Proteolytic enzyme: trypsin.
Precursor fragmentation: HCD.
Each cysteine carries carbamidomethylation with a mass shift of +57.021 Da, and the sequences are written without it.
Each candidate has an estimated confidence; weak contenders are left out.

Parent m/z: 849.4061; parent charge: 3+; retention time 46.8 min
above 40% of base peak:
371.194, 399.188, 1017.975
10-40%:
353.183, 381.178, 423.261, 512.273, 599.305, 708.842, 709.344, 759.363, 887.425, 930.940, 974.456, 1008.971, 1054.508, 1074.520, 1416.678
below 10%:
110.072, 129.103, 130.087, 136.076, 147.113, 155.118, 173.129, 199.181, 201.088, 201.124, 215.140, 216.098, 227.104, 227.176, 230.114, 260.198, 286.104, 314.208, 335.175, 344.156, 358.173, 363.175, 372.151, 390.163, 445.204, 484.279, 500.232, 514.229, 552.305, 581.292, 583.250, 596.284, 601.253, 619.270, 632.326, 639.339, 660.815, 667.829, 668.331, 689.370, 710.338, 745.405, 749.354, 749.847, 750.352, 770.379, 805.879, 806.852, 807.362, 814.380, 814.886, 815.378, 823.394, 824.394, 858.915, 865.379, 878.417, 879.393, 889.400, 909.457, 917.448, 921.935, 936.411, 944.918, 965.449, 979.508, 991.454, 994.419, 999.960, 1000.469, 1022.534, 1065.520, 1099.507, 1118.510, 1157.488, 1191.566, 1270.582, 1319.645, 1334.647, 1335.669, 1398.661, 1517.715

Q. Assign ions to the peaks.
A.
  110.072 H immonium
  129.103 y1-H2O
  130.087 y1-NH3
  136.076 Y immonium
  147.113 y1
  173.129 int SL-CO
  199.181 int LL-CO
  201.124 int SL
  216.098 int SGA
  227.176 int LL
  230.114 int QT
  260.198 y2
  286.104 b3
  314.208 int SLL
  344.156 int SGAQ
  358.173 int GAQT
  371.194 a4
  381.178 b4-H2O
  399.188 b4
  423.261 y3
  484.279 a5
  512.273 b5
  552.305 y4
  581.292 b6-H2O
  596.284 y9^2+
  599.305 b6
  639.339 y5
  668.331 b7-H2O
  708.842 y12^2+
  709.344 y12^2+ 13C
  759.363 y13^2+
  770.379 y6
  814.886 y14-NH3^2+
  823.394 y14^2+
  858.915 y15^2+
  878.417 y16-H2O^2+
  887.425 y16^2+
  917.448 y7
  921.935 y17-H2O^2+
  930.940 y17^2+
  965.449 y18-H2O^2+
  974.456 y18^2+
  1008.971 y19-H2O^2+
  1017.975 y19^2+
  1054.508 y8
  1074.520 y20^2+
  1191.566 y9
  1398.661 y12-H2O
  1416.678 y12
  1517.715 y13

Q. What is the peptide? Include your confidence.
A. [-17.0265]-QSSLLSSSGAQTPGAHHFMSEYLK (confident, 99%)

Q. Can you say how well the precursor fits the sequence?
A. The calculated value is m/z 849.4042, and the resulting error is +2.2 ppm.

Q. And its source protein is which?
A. Mediator of RNA polymerase II transcription subunit 26 (MED26, O95402), residues 493 to 516.